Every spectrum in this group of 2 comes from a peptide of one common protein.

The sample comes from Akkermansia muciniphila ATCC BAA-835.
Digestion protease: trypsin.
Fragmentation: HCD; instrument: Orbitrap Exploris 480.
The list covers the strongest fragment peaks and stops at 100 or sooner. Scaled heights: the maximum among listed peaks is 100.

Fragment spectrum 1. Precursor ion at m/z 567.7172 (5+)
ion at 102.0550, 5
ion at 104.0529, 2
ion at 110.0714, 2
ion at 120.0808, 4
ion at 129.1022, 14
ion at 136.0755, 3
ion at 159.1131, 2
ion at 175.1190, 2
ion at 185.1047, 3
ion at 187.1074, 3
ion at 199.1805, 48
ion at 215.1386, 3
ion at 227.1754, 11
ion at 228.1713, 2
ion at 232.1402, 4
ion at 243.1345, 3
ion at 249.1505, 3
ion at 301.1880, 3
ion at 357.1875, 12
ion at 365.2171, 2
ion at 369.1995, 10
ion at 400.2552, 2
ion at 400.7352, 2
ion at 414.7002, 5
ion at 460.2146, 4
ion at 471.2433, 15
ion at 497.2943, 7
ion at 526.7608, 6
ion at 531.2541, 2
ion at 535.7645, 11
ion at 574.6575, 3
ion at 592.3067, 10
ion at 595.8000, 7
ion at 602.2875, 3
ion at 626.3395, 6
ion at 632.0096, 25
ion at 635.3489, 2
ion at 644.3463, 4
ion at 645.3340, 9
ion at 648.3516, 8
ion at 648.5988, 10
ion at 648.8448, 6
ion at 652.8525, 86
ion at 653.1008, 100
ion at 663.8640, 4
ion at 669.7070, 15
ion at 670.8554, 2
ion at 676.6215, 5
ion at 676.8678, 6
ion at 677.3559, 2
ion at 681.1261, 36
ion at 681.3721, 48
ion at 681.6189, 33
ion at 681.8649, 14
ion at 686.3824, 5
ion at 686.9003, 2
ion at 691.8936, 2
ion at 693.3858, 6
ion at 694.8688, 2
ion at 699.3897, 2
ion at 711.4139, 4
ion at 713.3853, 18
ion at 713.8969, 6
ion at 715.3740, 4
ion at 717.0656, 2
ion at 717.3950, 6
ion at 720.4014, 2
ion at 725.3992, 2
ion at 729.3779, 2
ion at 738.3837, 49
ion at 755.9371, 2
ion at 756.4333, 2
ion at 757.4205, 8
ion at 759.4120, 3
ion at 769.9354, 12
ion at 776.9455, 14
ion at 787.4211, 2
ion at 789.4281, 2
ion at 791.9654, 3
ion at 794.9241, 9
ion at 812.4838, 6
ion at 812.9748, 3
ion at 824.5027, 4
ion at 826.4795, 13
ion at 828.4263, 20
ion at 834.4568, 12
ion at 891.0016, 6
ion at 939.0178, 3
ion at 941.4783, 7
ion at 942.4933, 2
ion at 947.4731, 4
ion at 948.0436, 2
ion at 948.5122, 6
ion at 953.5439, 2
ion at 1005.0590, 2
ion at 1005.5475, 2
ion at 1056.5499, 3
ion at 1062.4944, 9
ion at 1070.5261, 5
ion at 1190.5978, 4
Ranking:
1. LISRTDAALGDRLLGVIELDSEKHGR 99%
Matched peaks:
a_2: 199.1805
y_17+++: 632.0096
y_18+++: 669.7070
y_8++: 471.2433
b_15++: 776.9455
b_16++: 826.4795
y_6++: 357.1875
y_9++: 535.7645
b_2: 227.1754
y_3: 369.1995
y_10++: 592.3067
b_7: 757.4205
y_8: 941.4783
y_4: 497.2943
y_19+++: 693.3858
y_9-H2O++: 526.7608
y_5: 626.3395
y_20+++ isotope: 717.3950
imm E: 102.0550
b_6: 686.3824
y_9: 1070.5261
y_7++: 414.7002
SRTD internal: 460.2146
y_2: 232.1402
y_15+++: 574.6575
y_3++: 185.1047
y_4++: 249.1505
y_20+++: 717.0656
b_12++: 635.3489
y_1: 175.1190
b_13++: 691.8936
imm H: 110.0714
Likely interfering peptide: IISVVKDGMDMIVGPK (3+, m/z 567.98): y_3 301.1880, y_4 400.2552, y_7 759.4120, b_8 812.4838, y_9 947.4731, y_10 1062.4944, y_11 1190.5978

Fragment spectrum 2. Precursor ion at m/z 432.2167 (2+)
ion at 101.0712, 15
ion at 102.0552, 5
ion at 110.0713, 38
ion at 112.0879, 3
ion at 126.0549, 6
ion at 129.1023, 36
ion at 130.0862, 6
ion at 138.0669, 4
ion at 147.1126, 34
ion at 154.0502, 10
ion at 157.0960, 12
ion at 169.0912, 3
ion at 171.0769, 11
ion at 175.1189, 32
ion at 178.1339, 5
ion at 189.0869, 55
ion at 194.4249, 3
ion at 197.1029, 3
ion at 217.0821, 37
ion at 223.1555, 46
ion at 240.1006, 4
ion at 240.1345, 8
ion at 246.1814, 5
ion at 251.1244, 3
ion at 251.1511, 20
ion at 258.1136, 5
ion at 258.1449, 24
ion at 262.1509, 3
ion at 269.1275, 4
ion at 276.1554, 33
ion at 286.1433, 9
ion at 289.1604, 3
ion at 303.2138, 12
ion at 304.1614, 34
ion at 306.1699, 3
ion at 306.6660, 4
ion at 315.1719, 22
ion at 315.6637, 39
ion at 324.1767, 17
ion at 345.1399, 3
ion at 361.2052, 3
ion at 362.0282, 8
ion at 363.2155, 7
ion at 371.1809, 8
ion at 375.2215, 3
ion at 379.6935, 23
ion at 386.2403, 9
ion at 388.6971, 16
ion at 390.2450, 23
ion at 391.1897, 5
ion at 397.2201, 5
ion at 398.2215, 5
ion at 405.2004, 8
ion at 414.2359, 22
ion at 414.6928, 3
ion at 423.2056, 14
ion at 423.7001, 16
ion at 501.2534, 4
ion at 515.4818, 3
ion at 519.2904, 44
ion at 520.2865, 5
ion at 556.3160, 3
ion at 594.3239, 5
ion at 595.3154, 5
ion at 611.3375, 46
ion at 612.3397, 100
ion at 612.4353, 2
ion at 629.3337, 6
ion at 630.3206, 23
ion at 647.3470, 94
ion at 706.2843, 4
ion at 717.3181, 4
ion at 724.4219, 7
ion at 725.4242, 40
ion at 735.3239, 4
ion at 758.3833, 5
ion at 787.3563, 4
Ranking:
1. SEQESRK 99%
Matched peaks:
y_5: 647.3470
a_2: 189.0869
y_4: 519.2904
y_5-NH3++: 315.6637
b_2: 217.0821
y_1-H2O: 129.1023
y_1: 147.1126
y_6-H2O++: 379.6935
y_3: 390.2450
y_5-NH3: 630.3206
y_5-H2O++: 315.1719
y_5++: 324.1767
p-NH3++: 423.7001
y_6++: 388.6971
imm Q: 101.0712
p-H2O++: 423.2056
y_2: 303.2138
y_1-NH3: 130.0862
y_5-H2O: 629.3337
imm E: 102.0552
y_6-H2O: 758.3833
b_6: 717.3181
b_3: 345.1399
imm R-NH3: 112.0879

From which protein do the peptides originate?
Uncharacterized protein (Amuc_1985, B2UNT0).

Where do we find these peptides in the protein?
LISRTDAALGDRLLGVIELDSEKHGR (68-93), SEQESRK (619-625).

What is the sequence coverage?
The peptides cover 33 of the 848 residues, i.e. 4%.